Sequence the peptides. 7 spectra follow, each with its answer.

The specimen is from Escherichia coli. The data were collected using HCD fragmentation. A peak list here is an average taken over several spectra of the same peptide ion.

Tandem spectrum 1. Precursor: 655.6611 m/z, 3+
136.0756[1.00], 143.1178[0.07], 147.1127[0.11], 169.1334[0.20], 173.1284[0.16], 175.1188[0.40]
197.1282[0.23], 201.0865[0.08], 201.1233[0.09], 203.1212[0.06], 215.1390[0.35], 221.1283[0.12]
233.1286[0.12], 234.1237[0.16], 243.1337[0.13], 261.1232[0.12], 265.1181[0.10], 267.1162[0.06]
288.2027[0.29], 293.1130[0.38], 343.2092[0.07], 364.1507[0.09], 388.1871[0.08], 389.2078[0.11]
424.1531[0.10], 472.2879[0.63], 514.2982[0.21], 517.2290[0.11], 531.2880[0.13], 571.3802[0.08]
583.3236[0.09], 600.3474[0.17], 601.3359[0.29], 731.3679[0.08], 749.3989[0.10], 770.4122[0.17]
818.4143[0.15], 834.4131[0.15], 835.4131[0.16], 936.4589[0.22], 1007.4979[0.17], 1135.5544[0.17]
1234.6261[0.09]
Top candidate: YPVFSHVQAGMFSPELR (near certain)
Bonds covered: 9 of 16
Order not fixed by the main ion series: Y1-P2, V3-H6, G10-F12, P14-E15
Peak identities: 175.12 -> y1 | 288.20 -> y2 | 514.30 -> y4 | 601.34 -> y5 | 936.46 -> y8 | 1007.50 -> y9 | 1135.55 -> y10 | 1234.63 -> y11 | 261.12 -> b2 | 583.32 -> y5-H2O | 233.13 -> a2 | 169.13 -> internal PV-CO | 197.13 -> internal PV | 215.14 -> internal EL-CO | 243.13 -> internal EL | 136.08 -> immonium Y

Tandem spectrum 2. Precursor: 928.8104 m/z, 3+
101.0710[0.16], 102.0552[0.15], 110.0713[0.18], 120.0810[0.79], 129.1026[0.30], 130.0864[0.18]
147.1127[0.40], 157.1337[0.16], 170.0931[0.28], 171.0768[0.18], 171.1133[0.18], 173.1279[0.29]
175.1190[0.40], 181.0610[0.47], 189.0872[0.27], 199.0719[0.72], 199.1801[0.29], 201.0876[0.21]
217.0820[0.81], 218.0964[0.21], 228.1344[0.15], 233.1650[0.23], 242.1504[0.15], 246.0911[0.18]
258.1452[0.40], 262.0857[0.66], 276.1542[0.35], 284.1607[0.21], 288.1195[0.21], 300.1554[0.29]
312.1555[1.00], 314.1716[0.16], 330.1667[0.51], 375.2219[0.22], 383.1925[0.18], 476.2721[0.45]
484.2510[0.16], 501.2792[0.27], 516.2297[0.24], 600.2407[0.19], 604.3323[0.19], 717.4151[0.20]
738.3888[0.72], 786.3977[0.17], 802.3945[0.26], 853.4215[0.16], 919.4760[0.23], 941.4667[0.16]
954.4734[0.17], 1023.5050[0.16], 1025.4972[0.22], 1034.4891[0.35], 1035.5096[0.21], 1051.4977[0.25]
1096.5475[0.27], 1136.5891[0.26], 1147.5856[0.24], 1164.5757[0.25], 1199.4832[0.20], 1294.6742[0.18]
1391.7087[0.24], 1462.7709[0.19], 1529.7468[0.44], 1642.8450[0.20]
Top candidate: ESILADTVEALIGGVFLDSDIQTVEK + a sodium ion in place of a proton (+21.982 Da) (site open) (near certain)
Species: Escherichia coli
Peak identities: 147.11 -> y1 | 276.15 -> y2 | 375.22 -> y3 | 476.27 -> y4 | 604.33 -> y5 | 717.42 -> y6 | 919.48 -> y8 | 1034.49 -> y9 | 1147.59 -> y10 | 217.08 -> b2 | 330.17 -> b3 | 1051.50 -> b10 | 1164.58 -> b11 | 1391.71 -> b14 | 129.10 -> y1-H2O | 130.09 -> y1-NH3 | 258.15 -> y2-H2O | 199.07 -> b2-H2O | 312.16 -> b3-H2O | 102.06 -> a1 | 189.09 -> a2 | 1023.51 -> a10 | 1136.59 -> a11 | 171.11 -> internal IG | 228.13 -> internal IGG | 242.15 -> internal IQ | 288.12 -> internal ADT | 300.16 -> internal LAD | 101.07 -> immonium Q | 120.08 -> immonium F | 1035.51 -> y9 iso1

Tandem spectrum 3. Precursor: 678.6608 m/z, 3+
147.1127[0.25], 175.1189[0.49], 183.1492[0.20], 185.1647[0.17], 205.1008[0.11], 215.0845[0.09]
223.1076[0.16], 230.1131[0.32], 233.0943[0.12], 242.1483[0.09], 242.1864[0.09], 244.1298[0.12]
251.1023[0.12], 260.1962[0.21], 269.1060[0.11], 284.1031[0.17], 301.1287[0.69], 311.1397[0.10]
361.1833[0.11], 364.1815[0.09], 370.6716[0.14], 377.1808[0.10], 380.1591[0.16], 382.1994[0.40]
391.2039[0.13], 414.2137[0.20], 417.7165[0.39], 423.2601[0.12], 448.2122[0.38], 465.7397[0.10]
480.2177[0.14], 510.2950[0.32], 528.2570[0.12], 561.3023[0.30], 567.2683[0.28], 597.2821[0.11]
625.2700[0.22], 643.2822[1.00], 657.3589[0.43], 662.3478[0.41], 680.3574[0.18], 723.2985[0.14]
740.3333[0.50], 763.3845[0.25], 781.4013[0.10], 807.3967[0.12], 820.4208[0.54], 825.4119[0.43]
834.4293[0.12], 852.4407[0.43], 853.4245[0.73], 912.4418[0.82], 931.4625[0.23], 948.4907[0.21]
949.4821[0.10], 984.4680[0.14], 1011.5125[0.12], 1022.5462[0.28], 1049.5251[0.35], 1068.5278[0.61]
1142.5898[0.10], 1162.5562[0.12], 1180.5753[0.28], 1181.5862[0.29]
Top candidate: YHLNDPIMTQ[Deamidated]YFSYLK (near certain)
Bonds covered: 13 of 15
Species: Escherichia coli
Order not fixed by the main ion series: Y1-H2, T9-Q10
Peak identities: 147.11 -> y1 | 260.20 -> y2 | 423.26 -> y3 | 510.30 -> y4 | 657.36 -> y5 | 820.42 -> y6 | 301.13 -> b2 | 414.21 -> b3 | 528.26 -> b4 | 643.28 -> b5 | 740.33 -> b6 | 370.67 -> b6²⁺ | 853.42 -> b7 | 984.47 -> b8 | 242.19 -> y2-H2O | 931.46 -> y7-H2O | 625.27 -> b5-H2O | 723.30 -> b6-NH3 | 364.18 -> internal SYL | 480.22 -> internal HLND

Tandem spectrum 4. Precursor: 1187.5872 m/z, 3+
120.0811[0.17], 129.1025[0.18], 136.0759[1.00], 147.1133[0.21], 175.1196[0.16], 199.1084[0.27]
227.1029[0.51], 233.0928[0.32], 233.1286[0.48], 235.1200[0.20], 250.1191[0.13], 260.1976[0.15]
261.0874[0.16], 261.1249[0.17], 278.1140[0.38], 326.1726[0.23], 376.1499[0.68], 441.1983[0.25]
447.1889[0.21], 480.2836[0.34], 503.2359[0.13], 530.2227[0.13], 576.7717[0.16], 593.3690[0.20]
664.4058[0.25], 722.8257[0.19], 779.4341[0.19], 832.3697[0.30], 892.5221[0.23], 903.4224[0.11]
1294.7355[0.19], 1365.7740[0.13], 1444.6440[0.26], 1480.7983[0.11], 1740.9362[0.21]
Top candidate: YN[Deamidated]PKVDTAPHSAFYEVPYDATTSLLDALGYIK (very likely)
Bonds covered: 12 of 31
Order not fixed by the main ion series: Y1-P3, K4-V16, P17-Y18, T21-L24, G29-Y30
Peak identities: 147.11 -> y1 | 260.20 -> y2 | 480.28 -> y4 | 593.37 -> y5 | 664.41 -> y6 | 779.43 -> y7 | 892.52 -> y8 | 1294.74 -> y12 | 1365.77 -> y13 | 1480.80 -> y14 | 1740.94 -> y16 | 376.15 -> b3 | 129.10 -> y1-H2O | 261.09 -> b2-H2O | 233.13 -> internal PY-CO | 235.12 -> internal PH | 261.12 -> internal PY | 326.17 -> internal EVP | 447.19 -> internal PYDA | 120.08 -> immonium F | 136.08 -> immonium Y

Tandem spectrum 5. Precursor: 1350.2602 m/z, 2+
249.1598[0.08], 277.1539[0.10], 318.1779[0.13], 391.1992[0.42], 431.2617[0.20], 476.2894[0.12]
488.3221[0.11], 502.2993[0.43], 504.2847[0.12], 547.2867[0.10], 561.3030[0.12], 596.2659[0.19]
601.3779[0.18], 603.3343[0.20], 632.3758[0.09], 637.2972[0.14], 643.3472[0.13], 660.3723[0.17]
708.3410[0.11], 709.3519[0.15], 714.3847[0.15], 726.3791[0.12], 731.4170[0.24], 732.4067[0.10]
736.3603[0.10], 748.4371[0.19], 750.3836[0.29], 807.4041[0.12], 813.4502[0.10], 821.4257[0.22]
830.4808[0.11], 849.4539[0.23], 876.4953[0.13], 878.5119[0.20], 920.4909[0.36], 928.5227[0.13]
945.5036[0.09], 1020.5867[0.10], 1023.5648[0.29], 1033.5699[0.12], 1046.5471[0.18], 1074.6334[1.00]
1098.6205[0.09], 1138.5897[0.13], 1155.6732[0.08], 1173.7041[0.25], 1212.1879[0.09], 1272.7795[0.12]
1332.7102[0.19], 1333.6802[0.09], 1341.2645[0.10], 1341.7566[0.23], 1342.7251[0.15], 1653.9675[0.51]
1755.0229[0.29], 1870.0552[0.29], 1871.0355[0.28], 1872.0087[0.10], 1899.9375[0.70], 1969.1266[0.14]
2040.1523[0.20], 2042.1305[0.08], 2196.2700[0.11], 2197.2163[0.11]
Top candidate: YINIGVAVDTPNGLVVPVFKDVNKK (near certain)
Bonds covered: 14 of 24
Species: Escherichia coli
Order not fixed by the main ion series: Y1-I2, P11-L14, P17-V18, F19-D21, V22-K25
Peak identities: 488.32 -> y4 | 878.51 -> y7 | 1074.63 -> y9 | 1173.70 -> y10 | 1272.78 -> y11 | 1653.97 -> y15 | 1755.02 -> y16 | 1870.06 -> y17 | 2040.15 -> y19 | 1020.59 -> y19²⁺ | 2196.27 -> y21 | 1098.62 -> y21²⁺ | 1212.19 -> y23²⁺ | 277.15 -> b2 | 391.20 -> b3 | 504.28 -> b4 | 561.30 -> b5 | 660.37 -> b6 | 731.42 -> b7 | 830.48 -> b8 | 945.50 -> b9 | 1046.55 -> b10 | 1155.67 -> y10-H2O | 643.35 -> b6-NH3 | 714.38 -> b7-NH3 | 813.45 -> b8-NH3 | 249.16 -> a2 | 476.29 -> a4 | 632.38 -> a6 | 1341.26 -> prec-H2O²⁺ | 1341.76 -> prec-NH3²⁺ | 1871.04 -> y17 iso1 | 1872.01 -> y17 iso2

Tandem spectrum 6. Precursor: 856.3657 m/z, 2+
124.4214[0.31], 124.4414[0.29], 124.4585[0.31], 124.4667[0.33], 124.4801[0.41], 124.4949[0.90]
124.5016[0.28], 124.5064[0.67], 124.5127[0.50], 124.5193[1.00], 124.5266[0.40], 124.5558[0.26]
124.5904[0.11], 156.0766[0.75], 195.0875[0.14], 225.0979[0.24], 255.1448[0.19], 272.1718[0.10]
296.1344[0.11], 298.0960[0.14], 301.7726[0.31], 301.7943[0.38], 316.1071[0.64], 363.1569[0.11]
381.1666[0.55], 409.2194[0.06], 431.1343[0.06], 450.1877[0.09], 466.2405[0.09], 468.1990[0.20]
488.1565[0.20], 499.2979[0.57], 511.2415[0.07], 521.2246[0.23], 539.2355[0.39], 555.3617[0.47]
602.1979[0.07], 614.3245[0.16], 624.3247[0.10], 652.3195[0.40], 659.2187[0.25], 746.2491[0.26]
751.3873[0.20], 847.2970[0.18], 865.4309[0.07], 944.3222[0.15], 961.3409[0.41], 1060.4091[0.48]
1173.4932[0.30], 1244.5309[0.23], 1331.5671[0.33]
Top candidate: WGHSAIVNTSGNGDC[Carbamidomethyl]H (near certain)
Bonds covered: 13 of 15
Species: Escherichia coli
Order not fixed by the main ion series: W1-H3
Peak identities: 156.08 -> y1 | 316.11 -> y2 | 431.13 -> y3 | 488.16 -> y4 | 602.20 -> y5 | 659.22 -> y6 | 746.25 -> y7 | 847.30 -> y8 | 961.34 -> y9 | 1060.41 -> y10 | 1173.49 -> y11 | 1244.53 -> y12 | 1331.57 -> y13 | 381.17 -> b3 | 468.20 -> b4 | 539.24 -> b5 | 652.32 -> b6 | 751.39 -> b7 | 865.43 -> b8 | 298.10 -> y2-H2O | 944.32 -> y9-NH3 | 363.16 -> b3-H2O | 450.19 -> b4-H2O | 521.22 -> b5-H2O | 511.24 -> a5 | 624.32 -> a6 | 195.09 -> internal GH | 225.10 -> internal HS | 296.13 -> internal HSA | 409.22 -> internal HSAI

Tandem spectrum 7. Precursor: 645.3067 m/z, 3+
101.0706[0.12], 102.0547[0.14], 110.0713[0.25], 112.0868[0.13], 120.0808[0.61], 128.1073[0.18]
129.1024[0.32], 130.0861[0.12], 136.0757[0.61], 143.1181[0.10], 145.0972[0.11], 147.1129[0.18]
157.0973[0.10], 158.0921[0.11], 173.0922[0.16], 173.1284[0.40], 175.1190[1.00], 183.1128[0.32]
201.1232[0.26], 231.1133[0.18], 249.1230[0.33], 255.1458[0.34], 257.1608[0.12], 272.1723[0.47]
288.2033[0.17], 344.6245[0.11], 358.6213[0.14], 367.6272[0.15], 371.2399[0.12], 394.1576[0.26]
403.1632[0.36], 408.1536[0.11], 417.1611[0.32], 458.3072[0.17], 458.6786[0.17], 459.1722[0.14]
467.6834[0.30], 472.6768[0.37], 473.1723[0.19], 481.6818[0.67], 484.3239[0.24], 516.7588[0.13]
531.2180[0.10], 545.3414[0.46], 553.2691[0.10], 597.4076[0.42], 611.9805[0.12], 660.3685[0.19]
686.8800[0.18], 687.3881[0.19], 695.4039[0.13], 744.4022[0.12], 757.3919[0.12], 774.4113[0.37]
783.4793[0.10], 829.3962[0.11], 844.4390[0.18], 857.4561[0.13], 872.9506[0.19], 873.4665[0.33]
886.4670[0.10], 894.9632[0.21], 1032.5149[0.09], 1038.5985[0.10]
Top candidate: EFGYAQVEVVNDSALVR and a potassium ion in place of a proton (+37.956 Da), position not fixed by the fragments (very likely)
Species: Escherichia coli
Peak identities: 175.12 -> y1 | 458.31 -> y4 | 545.34 -> y5 | 660.37 -> y6 | 774.41 -> y7 | 158.09 -> y1-NH3 | 257.16 -> y2-NH3 | 757.39 -> y7-NH3 | 101.07 -> immonium Q | 102.05 -> immonium E | 112.09 -> immonium R-NH3 | 120.08 -> immonium F | 136.08 -> immonium Y